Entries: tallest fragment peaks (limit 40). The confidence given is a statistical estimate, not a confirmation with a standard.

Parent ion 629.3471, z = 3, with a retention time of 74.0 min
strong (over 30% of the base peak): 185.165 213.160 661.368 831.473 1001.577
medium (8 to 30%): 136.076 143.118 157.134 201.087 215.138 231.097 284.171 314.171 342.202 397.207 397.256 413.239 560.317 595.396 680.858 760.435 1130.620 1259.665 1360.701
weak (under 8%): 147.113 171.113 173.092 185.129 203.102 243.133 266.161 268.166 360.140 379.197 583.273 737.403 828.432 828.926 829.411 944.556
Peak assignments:
y1	147.113
y2	284.171
y3	397.256
y4	560.317
y5	661.368
y6	760.435
y7	831.473
y8	944.556
y9	1001.577
y10	1130.620
y11	1259.665
y12	1360.701
y12++	680.858
y13++	737.403
b2	213.160
b3	342.202
b4	413.239
y2-H2O	266.161
y15-H2O++	828.432
y15-NH3++	828.926
a2	185.165
GL-CO internal	143.118
AI-CO internal	157.134
GL internal	171.113
EA-CO internal	173.092
AI internal	185.129
EA internal	201.087
TE-CO internal	203.102
IT internal	215.138
TE internal	231.097
IE internal	243.133
IEA internal	314.171
TEE internal	360.140
Y immonium	136.076
Putative peptide: VIEAITEEGLAVTYLHK
How sure: 99%
Modified residues: none | Intensity explained: 93% | Bond coverage: 15 of 16 | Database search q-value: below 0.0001 | From protein: Valine--tRNA ligase (valS, A1B4H8) | Residues: 386-402 | Species: Paracoccus denitrificans | Precursor neutral mass: 1885.019 Da

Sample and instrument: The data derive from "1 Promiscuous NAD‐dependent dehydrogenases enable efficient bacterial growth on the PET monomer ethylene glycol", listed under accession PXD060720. The biological source of the sample is Paracoccus denitrificans SD1. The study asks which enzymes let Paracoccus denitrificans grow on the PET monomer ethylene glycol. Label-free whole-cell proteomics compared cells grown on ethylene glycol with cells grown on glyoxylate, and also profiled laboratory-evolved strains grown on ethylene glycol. Conditions of this sample: material: cells. The protein sample was treated with trypsin for digestion. Instrument and fragmentation method: Orbitrap Exploris 480, HCD.